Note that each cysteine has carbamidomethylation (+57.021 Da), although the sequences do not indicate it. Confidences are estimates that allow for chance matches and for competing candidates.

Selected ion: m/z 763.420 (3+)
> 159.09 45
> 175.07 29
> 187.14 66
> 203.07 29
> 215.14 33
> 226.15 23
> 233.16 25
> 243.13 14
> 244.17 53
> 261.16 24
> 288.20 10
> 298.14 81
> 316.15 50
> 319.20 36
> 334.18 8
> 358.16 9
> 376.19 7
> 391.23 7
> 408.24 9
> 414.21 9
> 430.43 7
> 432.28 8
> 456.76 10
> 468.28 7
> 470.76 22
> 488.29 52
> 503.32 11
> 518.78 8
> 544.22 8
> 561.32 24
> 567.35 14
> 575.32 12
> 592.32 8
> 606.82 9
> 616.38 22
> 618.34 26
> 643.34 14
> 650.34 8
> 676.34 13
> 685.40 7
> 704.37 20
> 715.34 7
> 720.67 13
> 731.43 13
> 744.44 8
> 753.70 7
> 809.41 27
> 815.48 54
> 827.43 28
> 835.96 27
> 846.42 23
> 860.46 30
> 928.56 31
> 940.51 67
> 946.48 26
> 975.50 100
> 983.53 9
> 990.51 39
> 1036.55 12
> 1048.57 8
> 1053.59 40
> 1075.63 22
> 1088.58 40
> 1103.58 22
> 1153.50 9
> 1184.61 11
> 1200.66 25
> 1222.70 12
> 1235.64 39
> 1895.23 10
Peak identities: y3 319.20 | y4 432.28 | y5 503.32 | y6 618.34 | y7 731.43 | y8 860.46 | y9 975.50 | y10 1088.58 | y11 1235.64 | b6 643.34 | b8 827.43 | b8^2 414.21 | b9 940.51 | b9^2 470.76 | b10 1053.59 | b11 1200.66 | b15^2 835.96 | b8-H2O 809.41 | b10-NH3 1036.55 | b10-NH3^2 518.78 | b11-NH3^2 592.32 | int(FID) 376.19
Call: LAKENSPSIIFIDEIDAIATK (confidence 0.99)
Elemental formula: C103H170N24O34
Theoretical neutral mass: 2287.2311 Da
Explained intensity: 36%
Cleavages seen: 12 of 20
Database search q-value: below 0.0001
Source protein: Probable 26S proteasome regulatory subunit 6B (rpt-3, P46502)
Location: 249-269
Protein's organism: Caenorhabditis elegans

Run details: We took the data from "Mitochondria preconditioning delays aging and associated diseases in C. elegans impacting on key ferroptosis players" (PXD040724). The sample derives from Caenorhabditis elegans. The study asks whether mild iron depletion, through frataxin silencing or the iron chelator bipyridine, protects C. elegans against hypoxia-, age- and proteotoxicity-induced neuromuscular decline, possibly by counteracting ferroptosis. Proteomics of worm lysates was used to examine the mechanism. Conditions of this sample: material: whole worms; extract: tryptic digest of worm lysate. Enzyme used for proteolysis: trypsin. The spectra were recorded on Q Exactive.